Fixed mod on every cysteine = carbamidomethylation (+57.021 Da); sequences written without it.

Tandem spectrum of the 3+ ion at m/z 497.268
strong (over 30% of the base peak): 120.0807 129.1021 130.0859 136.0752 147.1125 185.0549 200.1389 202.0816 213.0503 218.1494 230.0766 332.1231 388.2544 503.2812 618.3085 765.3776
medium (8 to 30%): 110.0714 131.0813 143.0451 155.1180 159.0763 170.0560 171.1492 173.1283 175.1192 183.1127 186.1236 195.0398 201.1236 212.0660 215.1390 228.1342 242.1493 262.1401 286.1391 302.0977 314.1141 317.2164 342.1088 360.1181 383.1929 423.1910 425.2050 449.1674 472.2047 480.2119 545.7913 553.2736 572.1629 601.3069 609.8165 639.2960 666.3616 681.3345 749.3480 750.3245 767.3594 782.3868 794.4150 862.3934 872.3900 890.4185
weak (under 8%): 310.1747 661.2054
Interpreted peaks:
- 110.0714: immonium H
- 131.0813: a2
- 159.0763: b2
- 175.1192: y1
- 383.1929: b4-NH3
- 545.7913: y9++
- 601.3069: y10-NH3++
- 609.8165: y10++
- 666.3616: y11++
- 890.4185: b8
Top candidate: SALQSHQ(deam)HALQIR (prob. 0.30) / GTLQSNLARVESSK (prob. 0.10) / SALQSHQHALQ(deam)IR (prob. 0.10) / anything else (prob. 0.50)
Neutral mass: 1488.782 Da

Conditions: Protein cleavage by trypsin. The fragmentation method was HCD, and the measurements were made on Q Exactive HF-X.